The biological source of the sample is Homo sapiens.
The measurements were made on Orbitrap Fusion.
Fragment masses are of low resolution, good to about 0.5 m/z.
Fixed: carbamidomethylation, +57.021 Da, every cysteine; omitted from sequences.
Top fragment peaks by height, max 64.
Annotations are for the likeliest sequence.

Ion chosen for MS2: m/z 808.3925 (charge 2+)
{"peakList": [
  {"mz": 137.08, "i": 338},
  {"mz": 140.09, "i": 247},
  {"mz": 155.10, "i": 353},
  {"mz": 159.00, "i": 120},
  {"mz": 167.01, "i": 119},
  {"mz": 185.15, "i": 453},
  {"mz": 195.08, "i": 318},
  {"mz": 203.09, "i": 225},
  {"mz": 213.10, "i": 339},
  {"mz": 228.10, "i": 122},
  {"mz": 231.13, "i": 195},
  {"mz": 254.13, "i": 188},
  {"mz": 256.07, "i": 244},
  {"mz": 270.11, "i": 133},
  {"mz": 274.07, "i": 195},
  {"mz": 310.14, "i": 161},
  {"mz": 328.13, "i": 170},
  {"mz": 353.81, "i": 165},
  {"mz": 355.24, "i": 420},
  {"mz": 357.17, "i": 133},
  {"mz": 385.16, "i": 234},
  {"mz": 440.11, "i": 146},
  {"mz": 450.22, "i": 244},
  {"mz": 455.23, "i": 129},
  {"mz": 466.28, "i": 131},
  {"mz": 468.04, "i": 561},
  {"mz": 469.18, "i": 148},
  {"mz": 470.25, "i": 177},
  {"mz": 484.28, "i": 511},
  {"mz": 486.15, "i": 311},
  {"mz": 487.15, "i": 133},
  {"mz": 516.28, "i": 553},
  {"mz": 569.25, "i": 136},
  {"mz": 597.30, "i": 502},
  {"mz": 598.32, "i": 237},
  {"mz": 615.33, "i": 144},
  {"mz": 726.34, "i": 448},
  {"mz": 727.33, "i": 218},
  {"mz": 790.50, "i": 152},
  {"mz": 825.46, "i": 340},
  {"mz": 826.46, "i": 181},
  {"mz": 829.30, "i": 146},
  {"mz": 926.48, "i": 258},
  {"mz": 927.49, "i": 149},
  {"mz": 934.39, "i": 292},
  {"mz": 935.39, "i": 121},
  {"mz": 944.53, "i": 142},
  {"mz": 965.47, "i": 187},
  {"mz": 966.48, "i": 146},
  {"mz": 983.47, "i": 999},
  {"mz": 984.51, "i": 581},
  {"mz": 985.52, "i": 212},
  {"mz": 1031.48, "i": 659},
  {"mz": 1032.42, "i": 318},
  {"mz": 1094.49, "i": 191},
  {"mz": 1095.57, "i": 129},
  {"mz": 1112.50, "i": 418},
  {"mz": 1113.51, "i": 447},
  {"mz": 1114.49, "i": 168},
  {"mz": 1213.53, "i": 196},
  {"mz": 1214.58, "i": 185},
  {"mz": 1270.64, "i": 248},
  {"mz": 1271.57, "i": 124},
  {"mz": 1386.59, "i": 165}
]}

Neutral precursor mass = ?
The value is 1614.770 Da, the product of (m/z − 1.00728) and 2.

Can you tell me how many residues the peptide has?
Number of residues: 15.

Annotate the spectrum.
155.10 = y1, 254.13 = y2, 355.24 = y3, 484.28 = y4, 597.30 = y5, 726.34 = y6, 825.46 = y7, 926.48 = y8, 983.47 = y9, 1112.50 = y10, 1213.53 = y11, 1270.64 = y12, 231.13 = b2, 137.08 = y1-H2O, 466.28 = y4-H2O, 965.47 = y9-H2O, 213.10 = b2-H2O, 328.13 = b3-H2O, 385.16 = b4-H2O, 486.15 = b5-H2O, 615.33 = b6-H2O, 203.09 = a2, 487.15 = b5-H2O isotope, 598.32 = y5 isotope, 727.33 = y6 isotope, 826.46 = y7 isotope, 927.49 = y8 isotope, 984.51 = y9 isotope, 1214.58 = y11 isotope, 1271.57 = y12 isotope

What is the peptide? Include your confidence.
ETDGTEGTVEIETVK[Label:13C(6)15N(2)] 0.99

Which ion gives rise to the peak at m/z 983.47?
m/z 983.47 corresponds to y9, i.e. the last 9 residues (GTVEIETVK), charge 1+.

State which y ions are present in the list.
y1, y2, y3, y4, y5, y6, y7, y8, y9, y10, y11 and y12.